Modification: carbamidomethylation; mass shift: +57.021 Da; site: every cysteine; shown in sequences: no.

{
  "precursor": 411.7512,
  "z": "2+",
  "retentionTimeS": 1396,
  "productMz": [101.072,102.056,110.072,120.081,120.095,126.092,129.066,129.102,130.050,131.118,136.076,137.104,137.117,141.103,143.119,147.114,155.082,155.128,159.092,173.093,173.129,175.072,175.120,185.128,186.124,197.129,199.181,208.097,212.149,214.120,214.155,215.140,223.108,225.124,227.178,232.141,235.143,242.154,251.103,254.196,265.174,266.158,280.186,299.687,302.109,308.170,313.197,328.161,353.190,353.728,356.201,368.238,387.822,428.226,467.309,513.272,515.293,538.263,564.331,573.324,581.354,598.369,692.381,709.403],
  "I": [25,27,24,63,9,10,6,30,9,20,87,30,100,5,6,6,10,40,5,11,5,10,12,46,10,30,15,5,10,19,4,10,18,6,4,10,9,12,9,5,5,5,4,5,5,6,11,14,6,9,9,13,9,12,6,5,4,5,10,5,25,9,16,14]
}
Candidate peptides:
#1 IQNVNVK[Label:13C(6)15N(2)]	very high, 99%
Matched intensity: 28%; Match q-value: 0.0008; Source protein: Protein ELYS (AHCTF1, Q8WYP5); Residues: 1746-1752; Observed mass: 821.488 Da; Stretches of unproven order: none
Interpreted peaks:
| m/z | ion |
|---|---|
| 101.072 | Q immonium |
| 137.117 | y1-H2O |
| 155.128 | y1 |
| 214.155 | a2 |
| 225.124 | b2-NH3 |
| 242.154 | b2 |
| 254.196 | y2 |
| 368.238 | y3 |
| 467.309 | y4 |
| 564.331 | y5-NH3 |
| 581.354 | y5 |
| 692.381 | y6-NH3 |
| 709.403 | y6 |

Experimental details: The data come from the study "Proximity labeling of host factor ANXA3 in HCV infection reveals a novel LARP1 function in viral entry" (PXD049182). Sample details: organism: Homo sapiens; hepatitis C virus; strain: Huh7.5; material: cell lysate streptavidin pull-down; extract: biotinylated proteins, streptavidin enrichment, in-gel trypsin digest. Proteolysis was carried out with trypsin. Spectra were recorded on Q Exactive using HCD fragmentation.